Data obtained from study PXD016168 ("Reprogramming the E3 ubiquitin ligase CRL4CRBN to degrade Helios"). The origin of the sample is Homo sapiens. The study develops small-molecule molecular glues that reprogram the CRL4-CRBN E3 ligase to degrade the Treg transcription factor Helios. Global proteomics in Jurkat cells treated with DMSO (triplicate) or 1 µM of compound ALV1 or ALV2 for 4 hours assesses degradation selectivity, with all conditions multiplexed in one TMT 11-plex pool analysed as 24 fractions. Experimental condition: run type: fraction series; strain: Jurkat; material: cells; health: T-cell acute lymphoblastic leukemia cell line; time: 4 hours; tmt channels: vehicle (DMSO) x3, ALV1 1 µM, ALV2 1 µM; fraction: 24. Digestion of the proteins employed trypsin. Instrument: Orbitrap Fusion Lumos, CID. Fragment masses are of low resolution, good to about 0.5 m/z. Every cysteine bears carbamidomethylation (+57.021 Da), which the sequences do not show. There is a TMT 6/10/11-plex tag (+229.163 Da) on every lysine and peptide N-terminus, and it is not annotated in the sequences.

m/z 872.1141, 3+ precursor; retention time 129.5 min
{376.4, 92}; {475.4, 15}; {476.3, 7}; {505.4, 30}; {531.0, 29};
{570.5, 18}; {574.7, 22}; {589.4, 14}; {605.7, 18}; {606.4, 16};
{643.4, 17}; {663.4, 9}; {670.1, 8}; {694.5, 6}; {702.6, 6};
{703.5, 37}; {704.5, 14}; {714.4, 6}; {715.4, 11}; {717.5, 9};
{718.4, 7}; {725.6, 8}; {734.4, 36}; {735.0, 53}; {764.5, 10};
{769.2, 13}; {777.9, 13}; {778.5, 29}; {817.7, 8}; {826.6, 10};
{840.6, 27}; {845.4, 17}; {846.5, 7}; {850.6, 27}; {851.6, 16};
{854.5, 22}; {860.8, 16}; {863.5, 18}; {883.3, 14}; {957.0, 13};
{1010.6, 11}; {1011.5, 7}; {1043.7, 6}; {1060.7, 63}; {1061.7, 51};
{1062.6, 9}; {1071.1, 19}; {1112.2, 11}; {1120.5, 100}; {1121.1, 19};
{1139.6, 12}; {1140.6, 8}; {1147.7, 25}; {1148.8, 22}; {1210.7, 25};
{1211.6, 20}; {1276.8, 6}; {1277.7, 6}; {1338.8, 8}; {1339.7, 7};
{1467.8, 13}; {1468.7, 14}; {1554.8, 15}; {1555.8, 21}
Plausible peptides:
1. QSSMTVM(+15.99)EAQESPLFNNVK, almost certain, 99%
Modified residues: oxidation on M7
Formula: C106[13C]8H186N26[15N]2O37S2
Bonds covered: 15 of 18
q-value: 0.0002
Species: Homo sapiens
Marked peaks:
y1 376.4
y2 475.4
y2 isotope 476.3
y7++ 531.0
b8++ 570.5
y3 589.4
b9++ 605.7
b4 663.4
b10++ 670.1
y4 703.5
y4 isotope 704.5
b11-H2O++ 725.6
b11++ 734.4
b5 764.5
b12++ 777.9
b13++ 826.6
y5 850.6
y5 isotope 851.6
b6 863.5
b14++ 883.3
b7 1010.6
b7 isotope 1011.5
y7-NH3 1043.7
y7 1060.7
y7 isotope 1061.7
b18++ 1120.5
b8 1139.6
b8 isotope 1140.6
y8 1147.7
y8 isotope 1148.8
b9 1210.7
b9 isotope 1211.6
y9 1276.8
y9 isotope 1277.7
b10 1338.8
b10 isotope 1339.7
b11 1467.8
b11 isotope 1468.7
b12 1554.8